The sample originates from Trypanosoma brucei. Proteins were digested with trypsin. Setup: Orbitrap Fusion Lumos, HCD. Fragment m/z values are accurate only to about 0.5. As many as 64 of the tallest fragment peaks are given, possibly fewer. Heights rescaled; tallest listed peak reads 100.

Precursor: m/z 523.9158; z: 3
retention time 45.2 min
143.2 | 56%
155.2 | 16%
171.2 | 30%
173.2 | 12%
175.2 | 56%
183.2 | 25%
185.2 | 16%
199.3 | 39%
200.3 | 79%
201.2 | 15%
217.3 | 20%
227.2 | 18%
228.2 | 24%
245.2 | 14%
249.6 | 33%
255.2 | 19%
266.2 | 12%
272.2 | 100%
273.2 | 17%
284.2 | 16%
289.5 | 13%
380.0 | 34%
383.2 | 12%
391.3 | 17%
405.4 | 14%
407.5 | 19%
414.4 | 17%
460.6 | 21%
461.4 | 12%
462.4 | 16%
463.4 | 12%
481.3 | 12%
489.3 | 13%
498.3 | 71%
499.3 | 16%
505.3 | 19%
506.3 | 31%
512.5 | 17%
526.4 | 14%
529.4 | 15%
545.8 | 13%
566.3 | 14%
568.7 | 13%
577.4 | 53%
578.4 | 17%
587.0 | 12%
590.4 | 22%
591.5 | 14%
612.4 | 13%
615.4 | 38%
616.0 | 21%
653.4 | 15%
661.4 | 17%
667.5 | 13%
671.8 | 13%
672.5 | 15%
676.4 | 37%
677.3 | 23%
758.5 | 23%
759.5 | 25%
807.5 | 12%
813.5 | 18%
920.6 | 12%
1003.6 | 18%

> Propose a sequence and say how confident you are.
NLIGDDEHVWTDR 0.99

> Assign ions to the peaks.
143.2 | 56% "n/a"
155.2 | 16% "n/a"
171.2 | 30% "n/a"
173.2 | 12% "n/a"
175.2 | 56% "y1"
183.2 | 25% "n/a"
185.2 | 16% "n/a"
199.3 | 39% "n/a"
200.3 | 79% "a2"
201.2 | 15% "n/a"
217.3 | 20% "n/a"
227.2 | 18% "n/a"
228.2 | 24% "b2"
245.2 | 14% "n/a"
249.6 | 33% "n/a"
255.2 | 19% "n/a"
266.2 | 12% "n/a"
272.2 | 100% "y6³⁺ or y2-H2O"
273.2 | 17% "n/a"
284.2 | 16% "n/a"
289.5 | 13% "n/a"
380.0 | 34% "n/a"
383.2 | 12% "n/a"
391.3 | 17% "y3"
405.4 | 14% "n/a"
407.5 | 19% "y6²⁺"
414.4 | 17% "n/a"
460.6 | 21% "n/a"
461.4 | 12% "n/a"
462.4 | 16% "n/a"
463.4 | 12% "n/a"
481.3 | 12% "n/a"
489.3 | 13% "n/a"
498.3 | 71% "n/a"
499.3 | 16% "n/a"
505.3 | 19% "n/a"
506.3 | 31% "n/a"
512.5 | 17% "n/a"
526.4 | 14% "n/a"
529.4 | 15% "y8²⁺"
545.8 | 13% "n/a"
566.3 | 14% "n/a"
568.7 | 13% "n/a"
577.4 | 53% "y4"
578.4 | 17% "y4 13C"
587.0 | 12% "y9²⁺"
590.4 | 22% "b10²⁺"
591.5 | 14% "n/a"
612.4 | 13% "n/a"
615.4 | 38% "y10²⁺"
616.0 | 21% "n/a"
653.4 | 15% "n/a"
661.4 | 17% "n/a"
667.5 | 13% "n/a"
671.8 | 13% "y11²⁺"
672.5 | 15% "n/a"
676.4 | 37% "y5"
677.3 | 23% "n/a"
758.5 | 23% "n/a"
759.5 | 25% "n/a"
807.5 | 12% "n/a"
813.5 | 18% "y6"
920.6 | 12% "n/a"
1003.6 | 18% "n/a"

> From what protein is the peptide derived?
Phosphoenolpyruvate carboxykinase (ATP), glycosomal (P13735), residues 237 to 249.